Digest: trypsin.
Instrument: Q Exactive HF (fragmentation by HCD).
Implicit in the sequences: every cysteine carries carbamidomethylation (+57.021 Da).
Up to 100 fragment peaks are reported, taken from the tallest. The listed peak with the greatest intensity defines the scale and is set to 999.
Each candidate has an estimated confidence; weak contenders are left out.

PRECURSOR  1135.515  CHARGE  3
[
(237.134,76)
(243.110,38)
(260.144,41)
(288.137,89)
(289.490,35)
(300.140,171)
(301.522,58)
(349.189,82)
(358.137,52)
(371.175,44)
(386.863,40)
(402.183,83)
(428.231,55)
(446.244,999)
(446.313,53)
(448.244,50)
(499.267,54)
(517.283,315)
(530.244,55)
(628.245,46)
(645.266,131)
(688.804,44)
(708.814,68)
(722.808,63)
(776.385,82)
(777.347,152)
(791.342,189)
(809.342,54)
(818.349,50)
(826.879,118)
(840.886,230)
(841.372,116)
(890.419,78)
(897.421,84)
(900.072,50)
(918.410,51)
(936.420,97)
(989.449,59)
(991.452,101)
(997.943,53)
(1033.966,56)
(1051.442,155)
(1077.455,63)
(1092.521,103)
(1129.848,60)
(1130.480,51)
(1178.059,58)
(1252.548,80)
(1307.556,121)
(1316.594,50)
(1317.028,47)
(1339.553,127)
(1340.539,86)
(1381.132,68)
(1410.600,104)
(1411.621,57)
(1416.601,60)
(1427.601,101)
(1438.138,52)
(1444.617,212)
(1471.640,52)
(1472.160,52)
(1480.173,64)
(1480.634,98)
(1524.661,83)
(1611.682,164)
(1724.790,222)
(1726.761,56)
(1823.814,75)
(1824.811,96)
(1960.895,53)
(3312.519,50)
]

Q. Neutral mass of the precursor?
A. From (m/z − 1.00728) × 3 we get 3403.523 Da.

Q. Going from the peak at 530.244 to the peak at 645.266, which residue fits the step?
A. The step is 115.022; aspartate (D) has residue mass 115.027 and matches it.

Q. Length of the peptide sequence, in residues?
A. Residue count: 31.

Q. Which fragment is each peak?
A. internal-HV (237.134); internal-NQ (243.110); a3 (260.144); b3 (288.137); y3 (349.189); internal-NQD (358.137); internal-APMA (371.175); b4 (402.183); y4-18 (428.231); y4 (446.244); y5 (517.283); b5 (530.244); b6-17 (628.245); b6 (645.266); b13^2+ (722.808); y7 (776.385); b14^2+ (791.342); b15^2+ (840.886); y8 (890.419); b16^2+ (897.421); b8-18 (918.410); b8 (936.420); b18-17^2+ (989.449); y9 (991.452); b18^2+ (997.943); b9 (1051.442); y10 (1092.521); precursor-17^3+ (1129.848); y11 (1252.548); b12 (1307.556); y24^2+ (1316.594); y13 (1410.600); b13-17 (1427.601); y26^2+ (1438.138); b13 (1444.617); b27-17^2+ (1471.640); b27^2+ (1480.173); y14 (1524.661); y15 (1611.682); y16 (1724.790); y17 (1823.814); y17 M+1 (1824.811); y18 (1960.895)

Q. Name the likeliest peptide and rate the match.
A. MGVNQDKYDAANHHVISNASCTTNCVAPMAK
How sure: 0.99

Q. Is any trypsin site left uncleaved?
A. 1 missed, following K7.

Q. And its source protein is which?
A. Type I glyceraldehyde-3-phosphate dehydrogenase (gap, A0ABY6I3E6), residues 133 to 163.